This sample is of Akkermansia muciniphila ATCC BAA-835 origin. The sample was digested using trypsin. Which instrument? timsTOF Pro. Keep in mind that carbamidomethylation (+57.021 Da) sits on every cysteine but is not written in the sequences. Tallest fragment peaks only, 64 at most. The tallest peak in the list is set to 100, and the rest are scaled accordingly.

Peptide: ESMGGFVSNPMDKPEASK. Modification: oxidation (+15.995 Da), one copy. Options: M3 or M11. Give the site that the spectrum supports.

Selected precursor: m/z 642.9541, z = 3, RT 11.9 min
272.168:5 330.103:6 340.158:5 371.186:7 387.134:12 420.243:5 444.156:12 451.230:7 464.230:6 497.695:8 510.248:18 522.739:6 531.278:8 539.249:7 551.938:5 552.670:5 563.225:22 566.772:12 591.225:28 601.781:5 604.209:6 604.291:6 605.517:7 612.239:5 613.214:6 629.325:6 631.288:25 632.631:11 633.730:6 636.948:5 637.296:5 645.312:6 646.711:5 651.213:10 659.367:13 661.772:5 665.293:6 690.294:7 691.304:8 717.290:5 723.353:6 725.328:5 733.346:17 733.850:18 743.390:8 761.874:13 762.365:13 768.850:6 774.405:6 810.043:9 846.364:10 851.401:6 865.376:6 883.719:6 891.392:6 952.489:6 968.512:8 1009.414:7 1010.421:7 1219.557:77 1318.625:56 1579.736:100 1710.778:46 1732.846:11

Site = M11; peptide = ESMGGFVSNPM(ox)DKPEASK. y11 at 1219.557, y12 at 1318.625 and y15 at 1579.736 can be matched with the modification on M11, but not with it on M3.

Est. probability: 99%
Peak identities: y5 (531.278) | y6 (659.367) | y7 (774.405) | y10^2+ (566.772) | y11 (1219.557) | y12 (1318.625) | y13^2+ (733.346) | y14^2+ (761.874) | y15 (1579.736) | y16 (1710.778) | y11-NH3^2+ (601.781) | b4-H2O (387.134) | b5-H2O (444.156) | b6-H2O (591.225) | b7-H2O (690.294) | prec-H2O^3+ (636.948) | y13^2+ isotope (733.850)